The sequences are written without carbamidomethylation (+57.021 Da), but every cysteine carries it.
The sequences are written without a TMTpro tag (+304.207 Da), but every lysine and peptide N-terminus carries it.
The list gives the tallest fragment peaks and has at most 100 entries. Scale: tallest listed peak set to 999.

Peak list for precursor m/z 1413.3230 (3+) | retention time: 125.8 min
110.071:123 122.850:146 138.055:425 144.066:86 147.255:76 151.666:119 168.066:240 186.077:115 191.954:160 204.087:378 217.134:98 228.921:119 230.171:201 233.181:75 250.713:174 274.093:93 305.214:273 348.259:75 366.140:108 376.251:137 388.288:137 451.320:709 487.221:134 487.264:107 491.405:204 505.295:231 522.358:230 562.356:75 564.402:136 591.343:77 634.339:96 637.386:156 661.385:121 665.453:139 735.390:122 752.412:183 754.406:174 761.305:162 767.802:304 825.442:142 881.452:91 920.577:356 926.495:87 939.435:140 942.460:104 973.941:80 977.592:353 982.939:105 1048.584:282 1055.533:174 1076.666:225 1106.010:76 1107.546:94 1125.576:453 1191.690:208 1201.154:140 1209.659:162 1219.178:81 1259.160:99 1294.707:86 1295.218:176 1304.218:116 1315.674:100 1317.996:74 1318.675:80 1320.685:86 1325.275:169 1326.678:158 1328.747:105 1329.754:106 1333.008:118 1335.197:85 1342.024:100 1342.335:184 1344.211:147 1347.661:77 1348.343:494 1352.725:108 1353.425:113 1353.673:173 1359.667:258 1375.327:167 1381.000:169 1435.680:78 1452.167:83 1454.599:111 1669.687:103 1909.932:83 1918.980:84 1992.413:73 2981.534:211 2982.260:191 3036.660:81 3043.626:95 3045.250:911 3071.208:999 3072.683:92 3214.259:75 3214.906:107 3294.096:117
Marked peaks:
y1: 451.320
y6: 920.577
y7: 977.592
y17^2: 1048.584
intact tag: 305.214
b2: 505.295
y8: 1076.666
y9: 1191.690
y22-H3PO4^2+i: 1295.218
y20-H3PO4^2: 1209.659
b6: 939.435
y3: 665.453
b1: 376.251
y2: 564.402
H immonium: 110.071
b4: 735.390
b11-H3PO4: 1454.599
y10+i: 1329.754
y10: 1328.747
b3: 634.339
y22-H3PO4^2: 1294.707
y22-NH3^2: 1335.197
a1: 348.259
Peptide: AEETGM(+15.99)S(+79.97)SEDDGLPRS(+79.97)PPEMSLLHDVGPGTTIK
How sure: 40%
Competing matches: AEETGM(+15.99)SS(+79.97)EDDGLPRS(+79.97)PPEMSLLHDVGPGTTIK (25%); AEETGM(+15.99)S(+79.97)SEDDGLPRSPPEMS(+79.97)LLHDVGPGTTIK (15%); AEETGM(+15.99)SS(+79.97)EDDGLPRSPPEMS(+79.97)LLHDVGPGTTIK (10%)
These differ only in where the modification sits.
Protein: Capping protein inhibiting regulator of actin like (Cracdl, E9Q3M9)
Location: 147-179
Taxon: Mus musculus
Neutral mass: 4236.947 Da

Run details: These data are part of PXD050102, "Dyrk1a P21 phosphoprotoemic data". Sample from Mus musculus. The study characterises knock-in mice carrying a human autism-linked Dyrk1a frameshift mutation (I48K) and tests whether early chronic lithium treatment rescues their phenotypes. Whole-brain phospho-proteomes were compared between wild-type and mutant mice, vehicle- or lithium-treated, at postnatal day 21. Only two fraction runs are deposited, so each run likely holds several conditions. Whole brains snap-frozen, trypsin-digested, fractionated by solid-phase extraction; phosphopeptides enriched by site-specific antibody immunoaffinity (protein A beads); LC-MS/MS on Orbitrap Fusion. Recorded for this sample: material: whole brain; time: postnatal day 21; extract: phosphopeptide immunoaffinity enrichment. The protein sample was treated with trypsin for digestion. Spectra from Orbitrap Fusion, fragmentation method HCD.